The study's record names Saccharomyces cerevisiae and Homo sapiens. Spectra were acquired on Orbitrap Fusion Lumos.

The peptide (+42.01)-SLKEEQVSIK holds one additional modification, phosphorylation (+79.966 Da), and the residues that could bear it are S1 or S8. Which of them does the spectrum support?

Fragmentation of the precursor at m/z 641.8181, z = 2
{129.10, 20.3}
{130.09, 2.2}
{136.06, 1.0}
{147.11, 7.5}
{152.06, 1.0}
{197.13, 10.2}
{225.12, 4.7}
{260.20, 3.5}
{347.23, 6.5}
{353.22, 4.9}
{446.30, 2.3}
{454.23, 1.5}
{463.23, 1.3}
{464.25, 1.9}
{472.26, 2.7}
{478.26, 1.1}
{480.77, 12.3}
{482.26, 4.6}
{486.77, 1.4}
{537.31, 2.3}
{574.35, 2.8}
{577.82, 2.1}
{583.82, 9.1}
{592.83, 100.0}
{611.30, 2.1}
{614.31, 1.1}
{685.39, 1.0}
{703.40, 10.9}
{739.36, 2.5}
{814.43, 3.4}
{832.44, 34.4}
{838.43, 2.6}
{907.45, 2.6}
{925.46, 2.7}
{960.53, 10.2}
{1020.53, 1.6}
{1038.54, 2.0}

The ion evidence from y8 2+ at 480.77, y6 at 703.40 and y7 at 832.44 matches a modified S1 and not a modification on S8. The modification is placed on S1, which gives (+42.01)-S(+79.97)LKEEQVSIK.

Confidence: 0.99
Explained peaks:
129.10	y1-H2O
130.09	y1-NH3
147.11	y1
225.12	b2-H3PO4
260.20	y2
347.23	y3
353.22	b3-H3PO4
446.30	y4
463.23	b8-H3PO4 2+
472.26	y8-NH3 2+
480.77	y8 2+
482.26	b4-H3PO4
537.31	y9 2+
574.35	y5
592.83	parent-H3PO4 2+
611.30	b5-H3PO4
685.39	y6-H2O
703.40	y6
739.36	b6-H3PO4
814.43	y7-H2O
832.44	y7
838.43	b7-H3PO4
925.46	b8-H3PO4
960.53	y8
1038.54	b9-H3PO4